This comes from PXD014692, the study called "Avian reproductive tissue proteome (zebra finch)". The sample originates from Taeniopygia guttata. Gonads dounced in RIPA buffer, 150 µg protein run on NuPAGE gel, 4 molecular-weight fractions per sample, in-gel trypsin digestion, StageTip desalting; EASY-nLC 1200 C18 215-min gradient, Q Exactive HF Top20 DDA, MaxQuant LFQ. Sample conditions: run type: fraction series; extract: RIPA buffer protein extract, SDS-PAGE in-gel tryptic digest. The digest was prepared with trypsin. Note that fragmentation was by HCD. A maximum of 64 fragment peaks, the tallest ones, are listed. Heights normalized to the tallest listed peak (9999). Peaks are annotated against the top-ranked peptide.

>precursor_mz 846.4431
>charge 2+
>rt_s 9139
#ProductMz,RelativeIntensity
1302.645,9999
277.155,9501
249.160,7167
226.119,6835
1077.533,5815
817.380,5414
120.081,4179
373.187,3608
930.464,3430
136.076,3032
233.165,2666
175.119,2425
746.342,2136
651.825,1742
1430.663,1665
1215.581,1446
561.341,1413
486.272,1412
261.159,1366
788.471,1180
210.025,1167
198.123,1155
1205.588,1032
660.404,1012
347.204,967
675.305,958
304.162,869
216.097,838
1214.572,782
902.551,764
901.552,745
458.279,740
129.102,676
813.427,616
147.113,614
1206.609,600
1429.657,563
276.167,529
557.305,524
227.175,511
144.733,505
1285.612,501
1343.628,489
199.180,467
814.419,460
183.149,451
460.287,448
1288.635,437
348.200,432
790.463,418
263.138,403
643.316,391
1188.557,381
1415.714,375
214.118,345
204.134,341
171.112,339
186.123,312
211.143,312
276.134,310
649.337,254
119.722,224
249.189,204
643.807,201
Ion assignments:
- y1 +R, 175.119
- y2 +E, 304.162
- y5 +NQE, 675.305
- y6 +A, 746.342
- y7 +A, 817.380
- y8 +I, 930.464
- y9 +F, 1077.533
- y10 +Q, 1205.588
- y11 +P, 1302.645
- y11++, 651.825
- b2 +IY, 277.155
- y10-NH3, 1188.557
- y11-NH3, 1285.612
- y11-NH3++, 643.316
- a2, 249.160
- int. IP-CO, 183.149
- int. PQ-CO, 198.123
- int. IP, 211.143
- int. PQ, 226.119
- int. FI-CO, 233.165
- int. FI, 261.159
- int. QF, 276.134
- int. PQF, 373.187
- int. IPQF, 486.272
- int. PQFIA, 557.305
- imm(F), 120.081
- imm(Y), 136.076
ID: IYIPQFIAANQEER 99%
Chemical formula: C77H118N20O23
Calculated mass: 1690.8679 Da
Precursor mass error: +2.2 ppm
Explained intensity: 77%
From protein: inositol-3-phosphate synthase (ISYNA1, A0A674GQI4)
Protein positions: 175-188
Neutral mass: 1690.872 Da
Peptide ends: one end was not made by the enzyme